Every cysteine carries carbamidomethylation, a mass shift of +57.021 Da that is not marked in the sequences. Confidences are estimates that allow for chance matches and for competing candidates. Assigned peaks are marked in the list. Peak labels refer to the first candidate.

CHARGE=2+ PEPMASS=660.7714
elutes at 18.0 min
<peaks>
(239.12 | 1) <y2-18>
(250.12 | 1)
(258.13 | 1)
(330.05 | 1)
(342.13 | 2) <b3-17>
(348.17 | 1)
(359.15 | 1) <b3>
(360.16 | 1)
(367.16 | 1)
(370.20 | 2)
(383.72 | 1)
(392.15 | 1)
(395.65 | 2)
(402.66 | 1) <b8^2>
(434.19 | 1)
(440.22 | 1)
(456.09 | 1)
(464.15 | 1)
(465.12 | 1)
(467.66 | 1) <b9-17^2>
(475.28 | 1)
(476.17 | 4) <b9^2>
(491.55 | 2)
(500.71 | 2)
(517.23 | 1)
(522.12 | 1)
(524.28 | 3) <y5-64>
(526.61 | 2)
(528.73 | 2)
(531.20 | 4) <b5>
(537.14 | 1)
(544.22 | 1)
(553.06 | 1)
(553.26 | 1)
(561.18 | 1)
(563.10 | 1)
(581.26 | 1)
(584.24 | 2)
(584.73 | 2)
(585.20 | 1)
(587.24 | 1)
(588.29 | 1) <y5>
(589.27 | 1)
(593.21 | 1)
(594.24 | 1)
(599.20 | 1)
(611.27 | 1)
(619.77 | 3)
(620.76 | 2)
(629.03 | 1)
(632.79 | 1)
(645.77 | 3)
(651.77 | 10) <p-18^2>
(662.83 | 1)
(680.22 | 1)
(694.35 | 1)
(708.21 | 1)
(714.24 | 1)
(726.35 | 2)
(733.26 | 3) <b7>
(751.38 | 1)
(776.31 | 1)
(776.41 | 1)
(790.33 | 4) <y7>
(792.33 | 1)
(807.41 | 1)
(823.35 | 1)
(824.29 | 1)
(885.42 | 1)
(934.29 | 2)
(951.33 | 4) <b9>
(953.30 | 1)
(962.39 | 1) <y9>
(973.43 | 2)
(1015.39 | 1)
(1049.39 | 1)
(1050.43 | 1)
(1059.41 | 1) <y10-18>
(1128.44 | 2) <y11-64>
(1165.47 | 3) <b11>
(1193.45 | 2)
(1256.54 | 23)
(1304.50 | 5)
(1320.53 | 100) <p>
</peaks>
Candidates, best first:
1. KDDGDSDAM[Oxidation]LTH (confidence 0.99)
Modified residues: oxidation on M9
Molecular formula: C51H81N15O24S
Precursor mass error: -1.3 ppm
Bond coverage: 6 of 11
Neutral mass: 1319.528 Da
Order taken from the database: K1-D3, G4-D5, S6-D7, L10-T11

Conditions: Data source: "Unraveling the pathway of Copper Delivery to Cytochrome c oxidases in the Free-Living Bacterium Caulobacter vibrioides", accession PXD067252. The sample is from Caulobacter vibrioides NA1000. Recorded for this sample: strain: NA1000; material: whole cells. Enzyme used for proteolysis: trypsin. Acquisition was done on timsTOF Pro.